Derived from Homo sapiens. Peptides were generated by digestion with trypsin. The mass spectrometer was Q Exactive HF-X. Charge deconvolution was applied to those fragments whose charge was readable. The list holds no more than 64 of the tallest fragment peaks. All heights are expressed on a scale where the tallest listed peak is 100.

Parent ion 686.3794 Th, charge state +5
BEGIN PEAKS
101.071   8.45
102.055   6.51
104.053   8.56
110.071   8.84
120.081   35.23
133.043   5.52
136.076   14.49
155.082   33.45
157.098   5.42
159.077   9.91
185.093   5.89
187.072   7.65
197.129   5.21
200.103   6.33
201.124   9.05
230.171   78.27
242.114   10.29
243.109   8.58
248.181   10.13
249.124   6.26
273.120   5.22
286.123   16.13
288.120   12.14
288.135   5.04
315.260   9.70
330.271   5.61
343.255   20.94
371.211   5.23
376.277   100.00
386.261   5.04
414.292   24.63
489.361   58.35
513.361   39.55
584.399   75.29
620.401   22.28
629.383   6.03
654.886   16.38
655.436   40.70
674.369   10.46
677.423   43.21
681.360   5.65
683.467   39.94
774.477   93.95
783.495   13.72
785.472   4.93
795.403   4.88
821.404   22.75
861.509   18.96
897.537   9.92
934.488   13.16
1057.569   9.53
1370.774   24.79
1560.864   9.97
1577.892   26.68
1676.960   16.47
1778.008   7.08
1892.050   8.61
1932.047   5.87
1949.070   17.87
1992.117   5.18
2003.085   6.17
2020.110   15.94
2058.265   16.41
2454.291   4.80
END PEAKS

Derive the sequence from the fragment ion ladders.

Neutral mass 3426.861 Da (precursor m/z 686.3794, 5+).

y ions read from the C-terminal end; the starting point is water plus a proton (19.018):
y1 376.277: +357.259 = K(+229.16)
y2 489.361: +113.084 = L/I
y3 620.401: +131.040 = M
y4 677.423: +57.022 = G
y5 774.477: +97.054 = P
y6 861.509: +87.032 = S
What is left from the last y ion to MH+: 2566.36 = an unread stretch

From a start of one proton (1.007), the b ions read from the N-terminal end:
b1 343.255: +342.248 = L/I with the terminal +229.16
b2 414.292: +71.037 = A
b3 513.361: +99.069 = V
b4 584.399: +71.038 = A
b5 655.436: +71.037 = A
b6 783.495: +128.059 = Q
b7 897.537: +114.042 = N
b8 1057.569: +160.032 = C(+57.02)
b10 1577.892: +520.323 = a gap, perhaps K(+229.16) + Y
b11 1676.960: +99.068 = V
b12 1778.008: +101.048 = T
b13 1892.050: +114.042 = N
b14 1949.070: +57.020 = G
b15 2020.110: +71.040 = A
b? 2454.291: +434.181 = an unread stretch

Given the precursor mass, the b ion at 2454.291 and the y ion at 861.509 break bonds that are 113.08 apart: L/I

So far the sequence reads [TMT6plex]-LAVAAQNC[Carbamidomethyl][520.323 Da]VTNGA[434.181 Da]LSPGMLK[TMT6plex], with masses in place of the unread parts. L = Leu or Ile.

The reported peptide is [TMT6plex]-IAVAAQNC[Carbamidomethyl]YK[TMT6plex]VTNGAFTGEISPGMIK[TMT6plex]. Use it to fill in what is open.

- YK[TMT6plex]: calculated 520.321, observed 520.323
- FTGE: calculated 434.180, observed 434.181
Peptide mass: 3426.861 Da (calculated).

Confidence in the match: 0.99
Assignments: y1+ at 376.277, y2+ at 489.361, y3+ at 620.401, y4+ at 677.423, y5+ at 774.477, y6+ at 861.509, b1+ at 343.255, b2+ at 414.292, b3+ at 513.361, b4+ at 584.399, b5+ at 655.436, b6+ at 783.495, b7+ at 897.537, b8+ at 1057.569, b10+ at 1577.892, b11+ at 1676.960, b12+ at 1778.008, b13+ at 1892.050, b14+ at 1949.070, b15+ at 2020.110, b19+ at 2454.291, b10-NH3+ at 1560.864, b14-NH3+ at 1932.047, b15-NH3+ at 2003.085, a1+ at 315.260, a15+ at 1992.117, internal PG at 155.082, internal SP-CO at 157.098, internal TG at 159.077, internal SP at 185.093, internal GE at 187.072, internal AQ at 200.103, internal VT at 201.124, internal SPG at 242.114, internal QN at 243.109, internal FT at 249.124, internal TNG at 273.120, internal PGM at 286.123, internal TGE at 288.120, internal C[Carbamidomethyl]YK[TMT6plex] at 681.360, internal NC[Carbamidomethyl]YK[TMT6plex] at 795.403, imm. Q at 101.071, imm. E at 102.055, imm. M at 104.053, imm. F at 120.081, imm. C(cam) at 133.043, imm. Y at 136.076, tag ion at 230.171